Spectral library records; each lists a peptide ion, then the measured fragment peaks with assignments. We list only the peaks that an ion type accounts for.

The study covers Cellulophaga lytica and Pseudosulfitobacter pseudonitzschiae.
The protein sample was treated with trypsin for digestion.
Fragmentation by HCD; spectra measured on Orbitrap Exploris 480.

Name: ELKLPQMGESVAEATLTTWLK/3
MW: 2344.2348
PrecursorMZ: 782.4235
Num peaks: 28
101.071 11 Q immonium
102.055 32 a1
104.053 21 M immonium
129.102 81 y1-H2O
130.087 13 y1-NH3
147.113 13 y1
171.113 11 internal-VA
201.088 29 internal-AE
215.140 25 a2
226.119 20 internal-PQ
260.197 17 y2
446.279 19 y3
466.304 39 b4-H2O
484.313 27 b4
547.323 29 y4
581.364 20 b5
691.412 34 b6-H2O
709.419 17 b6
761.456 45 y6
822.453 18 b7-H2O
862.502 80 y7
915.524 15 y8-H2O
933.533 72 y8
1026.527 18 b9
1062.587 62 y9
1095.554 35 b10-H2O
1113.560 28 b10
1133.620 100 y10
Certainty: very strong

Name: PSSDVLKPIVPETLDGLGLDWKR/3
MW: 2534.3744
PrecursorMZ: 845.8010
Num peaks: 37
157.097 12 a2
175.119 19 y1
185.093 22 b2
286.140 10 internal-LDG
310.140 12 internal-PET-H2O
310.213 24 internal-PIV
328.151 20 internal-PET
387.149 45 b4
438.309 23 internal-VLKP
458.223 20 a5
472.770 27 y8^2
486.220 53 b5
489.287 57 y3
556.262 23 internal-PETLD
571.308 14 a6
586.829 10 y10^2
599.301 43 b6
604.320 14 y4
717.405 15 y5
727.399 34 b7
741.394 14 y13-H2O^2
741.884 10 y13-NH3^2
750.400 65 y13^2
750.895 100 y13^2+i
774.426 70 y6
796.441 11 b15^2
840.131 16 prec-NH3^3
887.508 15 y7
905.002 19 y16^2
944.533 70 y8
1036.603 74 b10
1059.562 53 y9
1172.650 12 y10
1173.649 12 y10+i
1273.699 18 y11
1499.786 43 y13
1500.790 61 y13+i
Certainty: very strong

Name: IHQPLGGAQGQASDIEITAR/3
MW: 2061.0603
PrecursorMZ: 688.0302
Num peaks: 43
101.071 23 Q immonium
129.066 8 internal-GA
175.119 10 y1
186.088 21 internal-QG
200.103 6 internal-AQ
246.156 6 y2
251.150 25 b2
257.125 7 internal-GAQ
266.123 4 internal-HQ
314.146 12 internal-QGQ
347.204 19 y3
352.195 4 b7^2
379.209 48 b3
387.717 10 b8^2
451.745 14 b9^2
460.289 25 y4
471.740 4 b10-NH3^2
480.258 17 b10^2
524.285 9 internal-PLGGAQ
535.776 5 b11-NH3^2
543.285 8 y10-H2O^2
544.288 9 b11^2
571.296 5 b12-NH3^2
579.805 9 b12^2
635.825 5 y12-H2O^2
636.315 5 y12-NH3^2
646.366 10 b6
680.835 5 b14^2
702.416 40 y6
703.395 30 b7
774.427 42 b8
817.443 44 y7
842.440 6 y17^2
902.485 22 b9
904.475 100 y8
906.469 4 y18^2
957.496 7 y9-H2O
959.503 15 b10
975.512 82 y9
1087.568 9 b11
1103.569 12 y10
1143.567 8 y11-NH3
1160.592 30 y11
Certainty: very strong

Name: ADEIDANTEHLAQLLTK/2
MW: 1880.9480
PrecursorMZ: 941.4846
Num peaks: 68
102.055 11 E immonium
129.102 22 y1-H2O
130.086 10 y1-NH3
147.113 23 y1
159.077 8 a2
187.071 44 b2
215.139 6 internal-LT
230.150 14 y2-H2O
245.078 9 internal-DE
248.161 60 y2
288.117 6 a3
313.187 4 internal-LAQ
316.114 100 b3
340.149 7 internal-DEI-H2O
358.163 10 internal-DEI
361.245 38 y3
401.204 10 a4
411.188 4 b4-H2O
429.198 18 b4
474.329 27 y4
526.212 7 b5-H2O
544.225 23 b5
585.370 6 y5-NH3
587.265 5 a6
602.388 16 y5
615.258 13 b6
634.361 10 y11^2
661.362 7 y12-NH3^2
669.873 31 y12^2
673.425 36 y6
696.312 7 b13-NH3^2
704.822 12 b13^2
705.324 14 b13^2+i
718.880 7 y13-NH3^2
727.386 26 y13^2
729.302 5 b7
761.362 7 b14^2
775.418 5 y14-NH3^2
783.931 17 y14^2
784.431 25 y14^2+i
786.511 22 y7
830.351 6 b8
839.450 7 y15-H2O^2
839.946 10 y15-NH3^2
848.454 19 y15^2
848.953 22 y15^2+i
905.974 5 y16^2
923.573 35 y8
932.480 22 prec-H2O^2
932.975 50 prec-NH3^2
1052.615 24 y9
1096.454 16 b10
1153.662 33 y10
1181.551 5 a11
1209.535 18 b11
1250.679 7 y11-NH3
1267.704 38 y11
1280.571 20 b12
1321.717 4 y12-NH3
1338.740 22 y12
1408.638 22 b13
1435.765 4 y13-H2O
1436.751 9 y13-NH3
1453.771 43 y13
1521.718 18 b14
1566.837 6 y14
1634.808 11 b15
1635.803 15 b15+i
Certainty: very strong